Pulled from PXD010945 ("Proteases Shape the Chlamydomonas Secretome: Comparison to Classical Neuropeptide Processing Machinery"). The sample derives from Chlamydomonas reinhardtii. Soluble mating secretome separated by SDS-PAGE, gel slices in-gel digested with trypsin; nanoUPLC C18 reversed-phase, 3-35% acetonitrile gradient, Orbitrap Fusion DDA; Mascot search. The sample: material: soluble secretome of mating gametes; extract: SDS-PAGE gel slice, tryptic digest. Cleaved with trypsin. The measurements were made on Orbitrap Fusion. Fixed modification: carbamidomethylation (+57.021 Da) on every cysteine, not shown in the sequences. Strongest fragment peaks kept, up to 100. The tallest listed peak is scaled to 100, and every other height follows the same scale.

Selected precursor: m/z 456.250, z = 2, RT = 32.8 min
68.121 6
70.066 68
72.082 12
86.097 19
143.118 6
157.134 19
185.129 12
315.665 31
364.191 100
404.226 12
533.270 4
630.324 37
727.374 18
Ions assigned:
- y4, 404.226
- y5 +E, 533.270
- y6 +P, 630.324
- y6 2+, 315.665
- y7 +P, 727.374
- y7 2+, 364.191
- b2 +AL, 185.129
- a2, 157.134
- imm. P, 70.066
- imm. L/I, 86.097
Assignment: ALPPEASAR [0.99]
Matched intensity: 93% | Bond coverage: 4 of 8 | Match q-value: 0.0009 | Source protein: Beta-adaptin appendage C-terminal subdomain domain-containing protein (CHLRE_11g478156v5, A0A2K3D8H2) | Species: Chlamydomonas reinhardtii | Precursor neutral mass: 910.485 Da | Order taken from the database: A1-L2, A6-R9